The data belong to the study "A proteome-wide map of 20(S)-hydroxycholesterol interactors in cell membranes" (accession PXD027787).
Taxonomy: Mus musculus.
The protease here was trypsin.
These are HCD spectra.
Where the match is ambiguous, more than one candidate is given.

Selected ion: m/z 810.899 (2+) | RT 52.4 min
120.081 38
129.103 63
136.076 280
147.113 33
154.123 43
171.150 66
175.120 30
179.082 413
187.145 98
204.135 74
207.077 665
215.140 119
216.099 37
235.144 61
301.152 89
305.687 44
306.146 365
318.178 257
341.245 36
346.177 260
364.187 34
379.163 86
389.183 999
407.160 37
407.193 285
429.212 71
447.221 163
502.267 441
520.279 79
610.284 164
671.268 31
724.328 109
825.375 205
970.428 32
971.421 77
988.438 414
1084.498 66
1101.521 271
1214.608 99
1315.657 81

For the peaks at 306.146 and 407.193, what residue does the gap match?
The interval measures 101.047 and matches threonine (T), residue mass 101.048.

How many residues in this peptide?
The peptide has 13 residues.

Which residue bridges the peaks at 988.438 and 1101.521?
Delta = 113.083; match: leucine or isoleucine (L/I) (residue mass 113.084).

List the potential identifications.
(+43.01)-YVTLIYTNYENGK
Est. probability: 0.90

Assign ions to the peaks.
y1 = 147.113, y2 = 204.135, y3 = 318.178, y4 = 447.221, y5 = 610.284, y6 = 724.328, y7 = 825.375, y8 = 988.438, y9 = 1101.521, y10 = 1214.608, y11 = 1315.657, b1 = 207.077, b2 = 306.146, b3 = 407.193, b4 = 520.279, y1-H2O = 129.103, y3-NH3 = 301.152, y4-H2O = 429.212, y8-H2O = 970.428, y8-NH3 = 971.421, y9-NH3 = 1084.498, b3-H2O = 389.183, b4-H2O = 502.267, a1 = 179.082, TL-CO internal = 187.145, TL internal = 215.140, TN internal = 216.099, YTN internal = 379.163, NYE internal = 407.160, imm Y = 136.076

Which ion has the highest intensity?
m/z 389.183 is b3-H2O: the first 3 residues (YVT), charge 1+ after loss of water.

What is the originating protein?
Glutathione S-transferase P 1 (Gstp1, P19157), residues 104 to 116.